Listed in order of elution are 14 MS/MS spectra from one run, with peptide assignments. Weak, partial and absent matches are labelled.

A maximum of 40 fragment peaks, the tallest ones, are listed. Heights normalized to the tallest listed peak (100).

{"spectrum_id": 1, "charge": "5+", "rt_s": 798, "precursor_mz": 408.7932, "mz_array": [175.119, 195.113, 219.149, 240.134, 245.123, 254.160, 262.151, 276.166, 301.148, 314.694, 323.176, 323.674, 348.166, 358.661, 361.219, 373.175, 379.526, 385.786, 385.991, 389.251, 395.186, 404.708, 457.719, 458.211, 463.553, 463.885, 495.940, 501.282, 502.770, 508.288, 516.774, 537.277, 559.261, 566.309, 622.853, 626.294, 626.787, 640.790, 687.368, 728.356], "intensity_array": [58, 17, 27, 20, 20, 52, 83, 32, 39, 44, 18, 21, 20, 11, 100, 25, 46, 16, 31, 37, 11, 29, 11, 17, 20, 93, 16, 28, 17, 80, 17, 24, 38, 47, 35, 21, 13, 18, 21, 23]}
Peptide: DPRPGEHDGRDYHFVSR, 0.99
Modified residues: none | Chemical formula: C87H126N30O28 | Precursor mass error: -3.0 ppm | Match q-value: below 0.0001 | Organism: Caulobacter vibrioides
Assigned peaks: 175.119 = y1, 262.151 = y2, 361.219 = y3, 508.288 = y4, 323.176 = y5++, 404.708 = y6++, 379.526 = y9+++, 626.294 = y10++, 463.553 = y11+++, 385.786 = y16^5, 395.186 = b7++, 559.261 = b10++, 373.175 = b10+++, 245.123 = y2-NH3, 254.160 = internal-PR, 537.277 = internal-PRPGE, 385.991 = y16^5 isotope

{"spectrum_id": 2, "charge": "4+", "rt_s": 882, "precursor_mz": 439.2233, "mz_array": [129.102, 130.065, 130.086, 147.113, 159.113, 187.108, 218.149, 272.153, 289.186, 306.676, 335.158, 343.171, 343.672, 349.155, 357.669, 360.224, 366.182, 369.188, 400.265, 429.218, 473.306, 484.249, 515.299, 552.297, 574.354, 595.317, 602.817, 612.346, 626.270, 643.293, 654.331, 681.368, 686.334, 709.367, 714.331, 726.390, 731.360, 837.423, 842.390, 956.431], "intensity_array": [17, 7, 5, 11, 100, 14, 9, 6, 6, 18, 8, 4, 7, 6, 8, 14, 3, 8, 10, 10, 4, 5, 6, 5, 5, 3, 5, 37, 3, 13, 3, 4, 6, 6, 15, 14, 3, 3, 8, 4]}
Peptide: SVADRWNAQNPDRPK, 0.90
Modified residues: none | Chemical formula: C74H116N26O24 | Precursor mass error: -0.8 ppm | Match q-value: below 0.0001 | Organism: Caulobacter vibrioides
Assigned peaks: 147.113 = y1, 400.265 = y3, 515.299 = y4, 612.346 = y5, 306.676 = y5++, 726.390 = y6, 187.108 = b2, 129.102 = y1-H2O, 130.086 = y1-NH3, 595.317 = y5-NH3, 709.367 = y6-NH3, 837.423 = y7-NH3, 159.113 = a2, 343.171 = internal-ADR, 369.188 = internal-PDR

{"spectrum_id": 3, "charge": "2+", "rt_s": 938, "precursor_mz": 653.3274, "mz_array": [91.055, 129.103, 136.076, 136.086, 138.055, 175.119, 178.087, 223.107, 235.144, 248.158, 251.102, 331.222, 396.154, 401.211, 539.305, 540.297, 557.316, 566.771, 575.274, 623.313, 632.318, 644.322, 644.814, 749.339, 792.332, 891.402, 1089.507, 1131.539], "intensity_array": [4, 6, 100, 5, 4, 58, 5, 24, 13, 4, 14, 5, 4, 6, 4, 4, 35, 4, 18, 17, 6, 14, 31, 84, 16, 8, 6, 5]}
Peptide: RGFAAMDPERR, 0.90
Modified residues: none | Chemical formula: C54H88N20O16S | Precursor mass error: -0.4 ppm | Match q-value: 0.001 | Organism: Caulobacter vibrioides
Assigned peaks: 175.119 = y1, 331.222 = y2, 557.316 = y4, 575.274 = y10++, 749.339 = b7, 1131.539 = b10, 539.305 = y4-H2O, 566.771 = y10-NH3++, 644.322 = p-H2O++, 644.814 = p-NH3++

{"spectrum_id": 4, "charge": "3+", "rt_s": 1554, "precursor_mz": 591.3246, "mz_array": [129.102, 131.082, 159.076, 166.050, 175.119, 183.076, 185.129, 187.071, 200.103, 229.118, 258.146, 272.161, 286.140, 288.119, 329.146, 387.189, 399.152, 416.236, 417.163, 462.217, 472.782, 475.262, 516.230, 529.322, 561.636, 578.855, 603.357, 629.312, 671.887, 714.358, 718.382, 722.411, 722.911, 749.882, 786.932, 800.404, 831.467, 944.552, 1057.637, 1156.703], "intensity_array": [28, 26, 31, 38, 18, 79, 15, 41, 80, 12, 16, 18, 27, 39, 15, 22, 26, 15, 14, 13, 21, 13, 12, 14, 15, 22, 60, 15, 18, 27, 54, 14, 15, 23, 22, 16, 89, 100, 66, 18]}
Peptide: AQETGEVIIIDKQTAR, 0.99
Modified residues: none | Chemical formula: C75H130N22O27 | Precursor mass error: +2.5 ppm | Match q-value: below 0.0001 | Organism: Caulobacter vibrioides
Assigned peaks: 175.119 = y1, 475.262 = y4, 603.357 = y5, 718.382 = y6, 831.467 = y7, 416.236 = y7++, 944.552 = y8, 472.782 = y8++, 1057.637 = y9, 529.322 = y9++, 1156.703 = y10, 578.855 = y10++, 671.887 = y12++, 722.411 = y13++, 786.932 = y14++, 200.103 = b2, 329.146 = b3, 183.076 = b2-NH3, 131.082 = internal-TG-CO, 159.076 = internal-TG, 187.071 = internal-GE, 229.118 = internal-EV, 286.140 = internal-GEV, 288.119 = internal-ETG, 387.189 = internal-TGEV, 417.163 = internal-ETGE, 722.911 = y13++ isotope

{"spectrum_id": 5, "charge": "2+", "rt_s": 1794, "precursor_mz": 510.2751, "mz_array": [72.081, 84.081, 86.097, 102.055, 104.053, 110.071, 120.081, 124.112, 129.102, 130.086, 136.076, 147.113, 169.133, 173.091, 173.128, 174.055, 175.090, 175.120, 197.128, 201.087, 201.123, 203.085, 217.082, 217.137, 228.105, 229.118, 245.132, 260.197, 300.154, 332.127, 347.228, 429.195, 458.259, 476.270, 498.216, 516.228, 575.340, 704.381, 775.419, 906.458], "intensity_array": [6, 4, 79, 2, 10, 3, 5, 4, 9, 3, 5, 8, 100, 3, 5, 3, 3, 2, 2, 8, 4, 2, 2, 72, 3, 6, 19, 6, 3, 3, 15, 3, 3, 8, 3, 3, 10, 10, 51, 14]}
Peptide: LMAEVESLK, 0.99
Modified residues: none | Chemical formula: C44H78N10O15S | Precursor mass error: -1.2 ppm | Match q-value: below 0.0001 | Organism: Caulobacter vibrioides
Assigned peaks: 147.113 = y1, 260.197 = y2, 347.228 = y3, 476.270 = y4, 575.340 = y5, 704.381 = y6, 775.419 = y7, 906.458 = y8, 245.132 = b2, 129.102 = y1-H2O, 130.086 = y1-NH3, 458.259 = y4-H2O, 217.137 = a2, 173.091 = internal-AE-CO, 173.128 = internal-SL-CO, 175.090 = internal-MA-CO, 201.087 = internal-AE, 201.123 = internal-SL, 203.085 = internal-MA, 217.082 = internal-ES, 229.118 = internal-EV, 300.154 = internal-AEV, 332.127 = internal-MAE, 429.195 = internal-AEVE, 72.081 = immonium V, 84.081 = immonium K-NH3, 86.097 = immonium L/I, 102.055 = immonium E, 104.053 = immonium M

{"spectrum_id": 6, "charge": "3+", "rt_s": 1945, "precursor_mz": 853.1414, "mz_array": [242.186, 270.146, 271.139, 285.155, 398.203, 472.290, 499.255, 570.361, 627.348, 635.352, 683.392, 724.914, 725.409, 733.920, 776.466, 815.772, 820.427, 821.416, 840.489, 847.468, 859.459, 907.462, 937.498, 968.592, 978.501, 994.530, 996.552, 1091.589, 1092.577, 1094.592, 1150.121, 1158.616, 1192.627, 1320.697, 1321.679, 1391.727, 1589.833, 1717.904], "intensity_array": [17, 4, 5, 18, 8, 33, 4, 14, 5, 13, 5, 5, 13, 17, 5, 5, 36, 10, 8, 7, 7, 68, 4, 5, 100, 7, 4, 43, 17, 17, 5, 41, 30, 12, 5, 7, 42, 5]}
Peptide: IKGASINGVKPTAQTIASGQYPLSR, 0.99
Modified residues: none | Chemical formula: C112H189N33O35 | Precursor mass error: -0.0 ppm | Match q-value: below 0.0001 | Organism: Caulobacter vibrioides
Assigned peaks: 472.290 = y4, 635.352 = y5, 820.427 = y7, 907.462 = y8, 978.501 = y9, 1091.589 = y10, 1192.627 = y11, 1320.697 = y12, 1391.727 = y13, 1589.833 = y15, 1717.904 = y16, 859.459 = y16++, 937.498 = y18++, 994.530 = y19++, 1094.592 = y21++, 1158.616 = y23++, 242.186 = b2, 570.361 = b6, 840.489 = b9, 968.592 = b10, 683.392 = b14++, 733.920 = b15++, 1150.121 = y23-NH3++, 724.914 = b15-H2O++, 725.409 = b15-NH3++, 847.468 = p-NH3+++, 270.146 = internal-PTA, 271.139 = internal-NGV, 285.155 = internal-ING, 398.203 = internal-PTAQ

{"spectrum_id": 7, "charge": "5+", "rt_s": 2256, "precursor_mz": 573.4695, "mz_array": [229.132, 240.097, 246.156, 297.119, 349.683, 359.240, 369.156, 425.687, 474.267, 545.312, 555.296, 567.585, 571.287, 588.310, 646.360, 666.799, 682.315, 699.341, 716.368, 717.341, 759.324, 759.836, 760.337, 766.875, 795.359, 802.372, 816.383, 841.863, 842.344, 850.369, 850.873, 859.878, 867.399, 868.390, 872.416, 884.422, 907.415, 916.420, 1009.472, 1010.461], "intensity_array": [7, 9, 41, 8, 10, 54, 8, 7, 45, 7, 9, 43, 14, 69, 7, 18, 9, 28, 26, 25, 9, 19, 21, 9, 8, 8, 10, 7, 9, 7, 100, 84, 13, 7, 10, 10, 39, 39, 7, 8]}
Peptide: EAWADHHLGDRDSLDLMGQQNDLAR, 0.90
Modified residues: none | Chemical formula: C119H183N39O42S | Precursor mass error: +0.3 ppm | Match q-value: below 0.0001 | Organism: Caulobacter vibrioides
Assigned peaks: 246.156 = y2, 359.240 = y3, 474.267 = y4, 588.310 = y5, 716.368 = y6, 802.372 = b14++, 859.878 = b15++, 916.420 = b16++, 1010.461 = b18++, 229.132 = y2-NH3, 571.287 = y5-NH3, 699.341 = y6-NH3, 349.683 = y6-H2O++, 884.422 = y8-NH3, 369.156 = b3-H2O, 850.873 = b15-H2O++, 907.415 = b16-H2O++

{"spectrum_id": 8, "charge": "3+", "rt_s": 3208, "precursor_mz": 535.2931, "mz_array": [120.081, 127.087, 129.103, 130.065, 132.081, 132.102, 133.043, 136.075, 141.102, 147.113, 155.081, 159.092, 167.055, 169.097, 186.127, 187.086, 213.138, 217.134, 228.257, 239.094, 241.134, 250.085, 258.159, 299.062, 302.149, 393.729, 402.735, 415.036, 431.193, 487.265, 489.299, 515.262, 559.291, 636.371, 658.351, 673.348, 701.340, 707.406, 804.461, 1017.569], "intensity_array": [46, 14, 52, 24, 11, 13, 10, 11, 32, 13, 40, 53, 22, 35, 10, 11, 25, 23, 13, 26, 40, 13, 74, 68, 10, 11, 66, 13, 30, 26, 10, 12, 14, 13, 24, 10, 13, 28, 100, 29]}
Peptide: WVGPFGGVPAFDKVK, 0.99
Modified residues: none | Chemical formula: C79H114N18O18 | Precursor mass error: +1.0 ppm | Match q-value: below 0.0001 | Organism: Caulobacter vibrioides
Assigned peaks: 147.113 = y1, 489.299 = y4, 636.371 = y5, 707.406 = y6, 804.461 = y7, 402.735 = y7++, 1017.569 = y10, 701.340 = b7, 129.103 = y1-H2O, 393.729 = y7-H2O++, 258.159 = a2, 673.348 = a7, 127.087 = internal-GP-CO, 141.102 = internal-PA-CO, 155.081 = internal-GP, 169.097 = internal-PA, 302.149 = internal-GPF, 431.193 = internal-PAFD, 559.291 = internal-PAFDK, 658.351 = internal-PAFDKV, 120.081 = immonium F, 159.092 = immonium W

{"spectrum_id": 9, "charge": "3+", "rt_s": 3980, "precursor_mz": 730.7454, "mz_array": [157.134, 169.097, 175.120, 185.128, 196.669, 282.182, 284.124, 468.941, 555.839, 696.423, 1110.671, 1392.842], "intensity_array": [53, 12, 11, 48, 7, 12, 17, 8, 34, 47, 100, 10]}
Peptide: ALLDGDVDPALPVAAILKQDR, 0.60
Assigned peaks: 175.120 = y1, 1110.671 = y10, 555.839 = y10++, 696.423 = y13++, 185.128 = b2, 157.134 = a2, 169.097 = internal-PA, 282.182 = internal-PAL, 284.124 = internal-DPA

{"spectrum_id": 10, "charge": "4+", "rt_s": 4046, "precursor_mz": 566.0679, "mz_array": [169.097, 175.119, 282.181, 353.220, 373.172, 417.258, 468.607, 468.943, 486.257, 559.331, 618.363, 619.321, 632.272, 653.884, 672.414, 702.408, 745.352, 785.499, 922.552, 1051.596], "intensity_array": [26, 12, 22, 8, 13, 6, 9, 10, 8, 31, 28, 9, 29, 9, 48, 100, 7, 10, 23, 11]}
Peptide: MQSDVAIIPALAEHLIAAGGKR, 0.99
Modified residues: none | Chemical formula: C99H169N29O29S | Precursor mass error: +2.8 ppm | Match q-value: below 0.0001 | Organism: Caulobacter vibrioides
Assigned peaks: 175.119 = y1, 417.258 = y4, 559.331 = y6, 672.414 = y7, 785.499 = y8, 922.552 = y9, 1051.596 = y10, 618.363 = y12++, 653.884 = y13++, 702.408 = y14++, 468.607 = y14+++, 632.272 = b6, 745.352 = b7, 169.097 = internal-PA, 282.181 = internal-IPA, 353.220 = internal-PALA, 373.172 = internal-SDVA, 619.321 = internal-PALAEH, 468.943 = y14+++ isotope

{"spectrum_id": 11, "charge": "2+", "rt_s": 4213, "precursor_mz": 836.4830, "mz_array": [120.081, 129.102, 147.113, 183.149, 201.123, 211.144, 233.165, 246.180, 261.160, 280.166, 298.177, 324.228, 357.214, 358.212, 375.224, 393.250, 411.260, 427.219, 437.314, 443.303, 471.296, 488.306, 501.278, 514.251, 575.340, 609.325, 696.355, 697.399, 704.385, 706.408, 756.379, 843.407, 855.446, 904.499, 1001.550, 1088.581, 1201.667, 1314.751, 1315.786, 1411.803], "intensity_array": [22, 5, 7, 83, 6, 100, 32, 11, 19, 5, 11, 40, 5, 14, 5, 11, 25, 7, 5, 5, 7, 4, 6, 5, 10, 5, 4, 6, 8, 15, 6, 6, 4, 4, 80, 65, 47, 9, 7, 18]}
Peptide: LFPLLSPSIESIEVK, 0.99
Modified residues: none | Chemical formula: C79H130N16O23 | Precursor mass error: +1.2 ppm | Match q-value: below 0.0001 | Organism: Caulobacter vibrioides
Assigned peaks: 147.113 = y1, 246.180 = y2, 375.224 = y3, 488.306 = y4, 575.340 = y5, 704.385 = y6, 904.499 = y8, 1001.550 = y9, 501.278 = y9++, 1088.581 = y10, 1201.667 = y11, 1314.751 = y12, 1411.803 = y13, 706.408 = y13++, 261.160 = b2, 358.212 = b3, 471.296 = b4, 129.102 = y1-H2O, 357.214 = y3-H2O, 697.399 = y13-H2O++, 233.165 = a2, 443.303 = a4, 183.149 = internal-PL-CO, 201.123 = internal-LS, 211.144 = internal-PL, 280.166 = internal-LSP-H2O, 298.177 = internal-LSP, 324.228 = internal-PLL, 411.260 = internal-PLLS, 427.219 = internal-PSIE, 514.251 = internal-PSIES, 120.081 = immonium F

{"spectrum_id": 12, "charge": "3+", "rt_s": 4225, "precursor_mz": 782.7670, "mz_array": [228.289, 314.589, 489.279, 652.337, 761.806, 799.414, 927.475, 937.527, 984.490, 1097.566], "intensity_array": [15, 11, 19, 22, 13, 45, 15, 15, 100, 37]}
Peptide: AIKPVIDAEIGAALGQFYSQVR, 0.90
Modified residues: none | Chemical formula: C107H172N28O31 | Precursor mass error: +2.1 ppm | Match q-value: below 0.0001 | Organism: Caulobacter vibrioides
Assigned peaks: 489.279 = y4, 652.337 = y5, 799.414 = y6, 927.475 = y7, 984.490 = y8, 1097.566 = y9, 937.527 = b9

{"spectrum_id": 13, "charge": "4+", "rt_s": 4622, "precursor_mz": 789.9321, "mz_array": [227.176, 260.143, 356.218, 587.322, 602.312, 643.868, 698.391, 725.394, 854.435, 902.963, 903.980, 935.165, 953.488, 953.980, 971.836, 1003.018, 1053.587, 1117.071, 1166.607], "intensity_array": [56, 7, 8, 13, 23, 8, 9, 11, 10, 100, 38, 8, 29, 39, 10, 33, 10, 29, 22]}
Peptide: LLEPIMKVEVVTPEEYLGSVIGDLNSRR, 0.90
Modified residues: none | Chemical formula: C140H234N36O44S | Precursor mass error: +2.9 ppm | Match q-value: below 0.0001 | Organism: Caulobacter vibrioides
Assigned peaks: 587.322 = y11++, 643.868 = y12++, 725.394 = y13++, 854.435 = y15++, 902.963 = y16++, 602.312 = y16+++, 953.488 = y17++, 1003.018 = y18++, 1117.071 = y20++, 1166.607 = y21++, 227.176 = b2, 356.218 = b3, 1053.587 = b9, 260.143 = internal-MK, 698.391 = internal-PIMKVE

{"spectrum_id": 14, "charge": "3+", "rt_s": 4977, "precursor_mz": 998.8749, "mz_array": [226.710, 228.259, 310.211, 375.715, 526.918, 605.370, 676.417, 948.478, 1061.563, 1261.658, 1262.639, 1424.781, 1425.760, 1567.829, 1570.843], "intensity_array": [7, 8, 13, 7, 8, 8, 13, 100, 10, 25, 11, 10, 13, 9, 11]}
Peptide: VLHALAAPAGGTFFAPVLAEIPTADFLER, 0.60
Assigned peaks: 948.478 = y8, 1061.563 = y9, 1261.658 = y11, 1570.843 = y14, 605.370 = b6, 676.417 = b7, 1424.781 = b15, 310.211 = internal-PVL

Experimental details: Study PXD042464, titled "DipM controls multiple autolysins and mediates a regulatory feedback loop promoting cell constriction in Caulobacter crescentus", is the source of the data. The material is from Caulobacter vibrioides. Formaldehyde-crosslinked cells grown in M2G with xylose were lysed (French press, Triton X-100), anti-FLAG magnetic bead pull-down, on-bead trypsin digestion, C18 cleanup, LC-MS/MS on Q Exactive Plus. Sample conditions: strain: NA1000 derivative; material: cells; extract: anti-FLAG co-immunoprecipitation after formaldehyde crosslinking. The protease here was trypsin. Acquired on Q Exactive Plus with HCD.